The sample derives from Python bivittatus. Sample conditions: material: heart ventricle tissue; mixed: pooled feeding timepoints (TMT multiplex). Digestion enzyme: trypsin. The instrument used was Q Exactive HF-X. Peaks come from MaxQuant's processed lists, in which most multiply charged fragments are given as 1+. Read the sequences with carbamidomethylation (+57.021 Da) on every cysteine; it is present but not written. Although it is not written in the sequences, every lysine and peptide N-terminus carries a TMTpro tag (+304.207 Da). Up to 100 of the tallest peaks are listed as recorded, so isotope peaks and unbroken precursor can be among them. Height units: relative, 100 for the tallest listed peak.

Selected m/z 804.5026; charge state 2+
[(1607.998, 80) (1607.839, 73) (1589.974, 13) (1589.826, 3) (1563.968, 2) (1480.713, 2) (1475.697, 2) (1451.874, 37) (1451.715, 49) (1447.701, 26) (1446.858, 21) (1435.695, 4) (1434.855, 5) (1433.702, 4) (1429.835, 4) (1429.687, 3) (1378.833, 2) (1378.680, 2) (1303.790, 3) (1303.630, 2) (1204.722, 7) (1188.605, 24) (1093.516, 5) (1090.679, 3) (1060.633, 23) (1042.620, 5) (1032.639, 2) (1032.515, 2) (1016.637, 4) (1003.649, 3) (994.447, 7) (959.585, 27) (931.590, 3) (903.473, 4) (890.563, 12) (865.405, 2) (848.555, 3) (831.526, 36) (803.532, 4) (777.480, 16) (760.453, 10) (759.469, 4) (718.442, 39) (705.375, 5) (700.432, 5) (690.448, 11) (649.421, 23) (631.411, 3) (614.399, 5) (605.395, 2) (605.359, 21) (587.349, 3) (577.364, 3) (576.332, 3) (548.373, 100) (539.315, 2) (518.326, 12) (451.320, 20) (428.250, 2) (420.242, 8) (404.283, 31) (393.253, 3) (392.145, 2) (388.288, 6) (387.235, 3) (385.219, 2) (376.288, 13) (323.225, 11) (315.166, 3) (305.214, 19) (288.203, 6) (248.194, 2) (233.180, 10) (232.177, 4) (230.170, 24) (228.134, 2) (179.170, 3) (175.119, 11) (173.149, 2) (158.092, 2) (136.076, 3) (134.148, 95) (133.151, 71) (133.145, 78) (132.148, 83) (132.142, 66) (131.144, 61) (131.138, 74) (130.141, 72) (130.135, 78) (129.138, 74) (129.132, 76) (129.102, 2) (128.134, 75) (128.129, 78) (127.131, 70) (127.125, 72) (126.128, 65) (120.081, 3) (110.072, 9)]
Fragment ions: 451.320 = y1+, 548.373 = y2+, 649.421 = y3+, 777.480 = y4+, 890.563 = y5+, 1003.649 = y6+, 1090.679 = y7+, 1204.722 = y8+, 404.283 = b1+, 518.326 = b2+, 605.359 = b3+, 718.442 = b4+, 831.526 = b5+, 959.585 = b6+, 1060.633 = b7+, 631.411 = y3-H2O+, 759.469 = y4-H2O+, 760.453 = y4-NH3+, 587.349 = b3-H2O+, 700.432 = b4-H2O+, 1042.620 = b7-H2O+, 376.288 = a1+, 577.364 = a3+, 690.448 = a4+, 803.532 = a5+, 931.590 = a6+, 1032.639 = a7+, 1607.998 = prec+, 315.166 = internal NSL, 428.250 = internal NSLI, 305.214 = intact tag, 126.128 = reporter, 127.125 = reporter, 127.131 = reporter, 128.129 = reporter, 128.134 = reporter, 129.132 = reporter, 129.138 = reporter, 130.135 = reporter, 130.141 = reporter, 131.138 = reporter, 131.144 = reporter, 132.142 = reporter, 132.148 = reporter, 133.145 = reporter, 133.151 = reporter, 134.148 = reporter
Proposed peptide: VNSLIQTPK (99%)
Precursor error: +0.2 ppm
Bonds covered: 8 of 8
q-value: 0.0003
Protein's organism: Python bivittatus
Order taken from the database: none